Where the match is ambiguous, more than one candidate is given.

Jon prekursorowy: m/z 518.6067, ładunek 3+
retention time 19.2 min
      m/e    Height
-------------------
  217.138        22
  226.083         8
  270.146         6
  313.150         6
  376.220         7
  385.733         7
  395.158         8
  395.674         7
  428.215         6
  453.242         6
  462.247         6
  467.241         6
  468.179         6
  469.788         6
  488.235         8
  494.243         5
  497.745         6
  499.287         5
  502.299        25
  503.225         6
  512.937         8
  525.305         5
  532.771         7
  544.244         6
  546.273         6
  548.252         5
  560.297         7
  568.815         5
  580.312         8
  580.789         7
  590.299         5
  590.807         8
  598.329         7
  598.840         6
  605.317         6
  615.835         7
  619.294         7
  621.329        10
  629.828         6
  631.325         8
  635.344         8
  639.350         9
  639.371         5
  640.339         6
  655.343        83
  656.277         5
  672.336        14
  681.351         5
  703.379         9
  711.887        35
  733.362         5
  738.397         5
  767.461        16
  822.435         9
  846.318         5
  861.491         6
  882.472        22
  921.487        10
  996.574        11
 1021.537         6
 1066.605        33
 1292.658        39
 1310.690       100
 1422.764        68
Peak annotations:
y5	502.299
y6	639.350
y7	767.461
y8	882.472
y10	1066.605
y11^2	598.329
y12^2	655.343
y13	1422.764
y13^2	711.887
b6	672.336
b11^2	619.294
y12-NH3	1292.658
y13-NH3^2	703.379
a2	217.138
parent-NH3^3	512.937
internal INEA	428.215
Sequence: MINEALDKHNAAVK
Confidence: almost certain, 99%
Modifications: none; Calculated mass: 1552.8032 Da; Precursor mass error: -3.1 ppm; Matched intensity: 50%; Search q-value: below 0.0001; Protein match: Hypothetical lipoprotein (Fjoh_3948, A5FCW7); Position in protein: 55-68; Organism: Flavobacterium johnsoniae; Neutral mass: 1552.798 Da

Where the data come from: The sample was obtained from Flavobacterium johnsoniae. Sample details: medium: CYE medium. Digest: trypsin. The measurements were made on timsTOF Pro.